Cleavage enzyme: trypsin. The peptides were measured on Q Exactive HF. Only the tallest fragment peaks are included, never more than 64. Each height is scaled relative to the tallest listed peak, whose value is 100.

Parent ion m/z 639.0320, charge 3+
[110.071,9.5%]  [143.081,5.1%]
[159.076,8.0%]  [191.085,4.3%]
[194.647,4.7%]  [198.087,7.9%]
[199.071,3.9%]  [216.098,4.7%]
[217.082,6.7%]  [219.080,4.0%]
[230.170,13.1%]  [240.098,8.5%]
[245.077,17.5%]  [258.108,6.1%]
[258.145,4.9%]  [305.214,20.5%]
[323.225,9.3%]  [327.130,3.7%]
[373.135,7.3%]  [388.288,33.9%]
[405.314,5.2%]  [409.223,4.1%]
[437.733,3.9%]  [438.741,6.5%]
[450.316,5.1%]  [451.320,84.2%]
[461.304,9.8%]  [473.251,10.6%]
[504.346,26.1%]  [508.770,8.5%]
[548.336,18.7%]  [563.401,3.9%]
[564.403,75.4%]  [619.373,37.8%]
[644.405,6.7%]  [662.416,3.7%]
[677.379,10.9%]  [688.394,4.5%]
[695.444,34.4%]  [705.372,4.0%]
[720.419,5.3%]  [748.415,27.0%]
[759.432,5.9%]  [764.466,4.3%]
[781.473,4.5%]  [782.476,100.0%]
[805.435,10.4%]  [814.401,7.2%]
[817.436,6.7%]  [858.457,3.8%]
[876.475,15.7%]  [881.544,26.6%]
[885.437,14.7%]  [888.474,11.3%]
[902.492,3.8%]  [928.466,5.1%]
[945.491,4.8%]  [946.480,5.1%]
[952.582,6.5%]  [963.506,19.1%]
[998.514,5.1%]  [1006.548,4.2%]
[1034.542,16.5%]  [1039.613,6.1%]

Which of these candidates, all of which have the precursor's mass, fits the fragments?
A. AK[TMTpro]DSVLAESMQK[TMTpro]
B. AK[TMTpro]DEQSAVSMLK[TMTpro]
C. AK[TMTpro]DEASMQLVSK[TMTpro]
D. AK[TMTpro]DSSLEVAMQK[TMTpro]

Answer B: AK[TMTpro]DEQSAVSMLK[TMTpro].

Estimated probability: 0.99
Identified fragments: 159.076: internal-SA, 191.085: internal-SM-CO, 198.087: internal-QS-H2O, 216.098: internal-QS, 217.082: internal-DE-CO, 219.080: internal-SM, 240.098: internal-EQ-H2O, 245.077: internal-DE, 258.108: internal-EQ, 258.145: internal-SAV, 305.214: intact tag, 373.135: internal-DEQ, 438.741: b5++, 451.320: y1, 473.251: b6-H2O++, 504.346: b2, 508.770: b7-H2O++, 548.336: internal-K[TMTpro]D, 564.403: y2, 619.373: b3, 677.379: internal-K[TMTpro]DE, 695.444: y3, 720.419: a4, 748.415: b4, 764.466: y4-H2O, 782.476: y4, 805.435: internal-K[TMTpro]DEQ, 858.457: b5-H2O, 876.475: b5, 881.544: y5, 945.491: b6-H2O, 946.480: b6-NH3, 952.582: y6, 963.506: b6, 1006.548: a7, 1034.542: b7, 1039.613: y7